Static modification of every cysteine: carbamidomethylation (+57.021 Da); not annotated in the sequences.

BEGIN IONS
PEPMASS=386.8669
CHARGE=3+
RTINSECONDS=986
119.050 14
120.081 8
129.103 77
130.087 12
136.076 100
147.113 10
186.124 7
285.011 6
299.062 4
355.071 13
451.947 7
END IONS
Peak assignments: y_1 at 147.11; b_2++ at 129.10; b_3++ at 186.12; y_1-NH3 at 130.09; imm(Y) at 136.08
Peptide: KKNADYYEK [90%]
Modifications: none
Calculated mass: 1157.5717 Da
Explained intensity: 80%
Bond coverage: 3 of 8
Organism: Equus caballus
Measured neutral mass: 1157.579 Da
Stretches of unproven order: A4-E8

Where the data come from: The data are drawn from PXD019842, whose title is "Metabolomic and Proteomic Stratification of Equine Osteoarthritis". Sample from Equus caballus. The sample: material: synovial fluid; extract: native (no depletion). The peptides come from proteins digested with trypsin. Data acquired on Q Exactive.